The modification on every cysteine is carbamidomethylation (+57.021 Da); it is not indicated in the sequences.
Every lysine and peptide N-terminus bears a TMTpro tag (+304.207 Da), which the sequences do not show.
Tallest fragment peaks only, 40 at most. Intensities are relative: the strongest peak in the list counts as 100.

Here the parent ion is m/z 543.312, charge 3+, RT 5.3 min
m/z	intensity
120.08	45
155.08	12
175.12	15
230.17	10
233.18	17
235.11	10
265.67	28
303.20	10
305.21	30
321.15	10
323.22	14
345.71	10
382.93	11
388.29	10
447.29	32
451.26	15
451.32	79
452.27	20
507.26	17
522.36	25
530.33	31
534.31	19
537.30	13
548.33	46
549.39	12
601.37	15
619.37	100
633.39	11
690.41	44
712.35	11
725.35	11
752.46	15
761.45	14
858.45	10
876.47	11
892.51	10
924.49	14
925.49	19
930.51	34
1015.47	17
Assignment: AATAAADFT(-18.01)AK
Match probability: 90%
Chemical formula: C61[13C]14H120N14[15N]4O21
Theoretical neutral mass: 1626.9227 Da
Backbone bonds with an ion: 9 of 10
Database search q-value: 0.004
Protein: Serine-threonine kinase receptor-associated protein (STRAP, Q9Y3F4)
Position in protein: 74-84
Peak annotations: 619.37 (b4), 451.32 (y1), 548.33 (b3), 120.08 (imm F), 690.41 (b5), 447.29 (b2), 530.33 (b3-H2O), 305.21 (intact tag), 522.36 (y2), 752.46 (y4), 601.37 (b4-H2O), 761.45 (b6), 155.08 (internal-T(-18.01)A), 876.47 (b7), 858.45 (b7-H2O), 303.20 (y3^2)

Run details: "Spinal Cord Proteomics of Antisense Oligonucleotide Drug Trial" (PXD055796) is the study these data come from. Derived from Homo sapiens. The sample: run type: fraction series; material: spinal cord tissue; extract: high-pH reversed-phase peptide fraction; fraction: 87. The peptides result from digestion with trypsin. MS instrument: Orbitrap Astral | fragmentation: HCD.